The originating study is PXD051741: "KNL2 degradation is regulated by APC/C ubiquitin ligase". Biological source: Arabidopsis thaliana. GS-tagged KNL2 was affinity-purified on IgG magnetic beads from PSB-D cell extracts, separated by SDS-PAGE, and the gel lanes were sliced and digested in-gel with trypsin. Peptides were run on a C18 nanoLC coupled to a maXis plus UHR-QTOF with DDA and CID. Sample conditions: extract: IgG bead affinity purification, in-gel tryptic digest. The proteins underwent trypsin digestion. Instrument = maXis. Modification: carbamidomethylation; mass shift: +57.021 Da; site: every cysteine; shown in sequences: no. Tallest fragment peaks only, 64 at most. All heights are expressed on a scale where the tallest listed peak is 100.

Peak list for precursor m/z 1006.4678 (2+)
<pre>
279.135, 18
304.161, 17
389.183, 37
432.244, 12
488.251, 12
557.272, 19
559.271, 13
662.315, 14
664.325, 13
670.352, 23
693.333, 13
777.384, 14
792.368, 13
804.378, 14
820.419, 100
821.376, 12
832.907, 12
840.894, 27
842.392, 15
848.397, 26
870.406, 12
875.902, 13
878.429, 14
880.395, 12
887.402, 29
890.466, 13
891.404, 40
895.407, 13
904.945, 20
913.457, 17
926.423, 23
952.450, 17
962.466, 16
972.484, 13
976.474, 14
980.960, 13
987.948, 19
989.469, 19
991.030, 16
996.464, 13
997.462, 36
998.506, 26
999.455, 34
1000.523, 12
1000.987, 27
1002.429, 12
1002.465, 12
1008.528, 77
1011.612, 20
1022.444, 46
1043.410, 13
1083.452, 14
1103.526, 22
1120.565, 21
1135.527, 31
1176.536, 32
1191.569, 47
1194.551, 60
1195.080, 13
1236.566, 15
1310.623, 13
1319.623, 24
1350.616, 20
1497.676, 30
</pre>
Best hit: SLEGQFNTLMSEEELER
ID confidence: secure, 99%
Modifications: none
Molecular formula: C84H134N22O33S
Mass error: +0.3 ppm
Bond coverage: 8 of 16
Stretches of unproven order: S1-Q5, E12-L15, E16-R17
Ions assigned: y_2 304.161, y_6 804.378, y_7 891.404, y_8 1022.444, y_9 1135.527, y_10 1236.566, y_11 1350.616, y_12 1497.676, b_6 662.315, b_9-H2O 972.484, b_10-H2O 1103.526, precursor-H2O²⁺ 997.462